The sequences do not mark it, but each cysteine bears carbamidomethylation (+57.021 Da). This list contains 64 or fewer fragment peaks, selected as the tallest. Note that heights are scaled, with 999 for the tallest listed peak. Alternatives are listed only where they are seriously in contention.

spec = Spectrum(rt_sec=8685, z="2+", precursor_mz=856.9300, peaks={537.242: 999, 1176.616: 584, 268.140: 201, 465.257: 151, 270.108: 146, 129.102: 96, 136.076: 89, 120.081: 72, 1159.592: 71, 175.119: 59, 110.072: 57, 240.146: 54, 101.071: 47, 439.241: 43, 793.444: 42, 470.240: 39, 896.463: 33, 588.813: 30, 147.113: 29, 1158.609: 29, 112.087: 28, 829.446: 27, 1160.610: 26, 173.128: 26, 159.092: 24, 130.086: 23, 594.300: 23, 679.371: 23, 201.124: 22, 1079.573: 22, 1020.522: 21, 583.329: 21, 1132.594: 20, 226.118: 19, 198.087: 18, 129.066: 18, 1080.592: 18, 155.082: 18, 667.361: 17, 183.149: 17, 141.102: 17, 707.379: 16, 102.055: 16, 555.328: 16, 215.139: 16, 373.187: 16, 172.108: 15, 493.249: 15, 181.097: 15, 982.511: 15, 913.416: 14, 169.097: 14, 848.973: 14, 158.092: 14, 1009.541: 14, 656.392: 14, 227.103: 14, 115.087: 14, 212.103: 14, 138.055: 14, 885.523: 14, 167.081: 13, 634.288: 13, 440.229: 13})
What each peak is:
101.071 imm(Q)
112.087 imm(R-NH3)
120.081 imm(F)
155.082 int PG
158.092 y1-NH3
175.119 y1
215.139 int IT
240.146 a2
268.140 b2
270.108 int PGD
373.187 int PFQ
470.240 int PPFQ
493.249 y4
537.242 b5
588.813 y10++
594.300 y5
634.288 b6
707.379 y6
982.511 y8
1158.609 y10-H2O
1159.592 y10-NH3
1176.616 y10
Hits:
  [Gln->pyro-Glu]-QRPGDPPFQITFNGR (prob. 0.99)
Theoretical neutral mass: 1711.8431 Da
Protein match: Prolyl endopeptidase FAP (FAP, Q12884)
Position in protein: 174-188
Protein's organism: Homo sapiens

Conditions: The sample under study is from Homo sapiens. Recorded for this sample: material: primary fibroblasts; treatment: interleukin 1-beta; extract: cytoplasmic fraction; method: Q Exactive, data-dependent, label-free. For digestion, trypsin was used. Tandem mass spectra were obtained by HCD.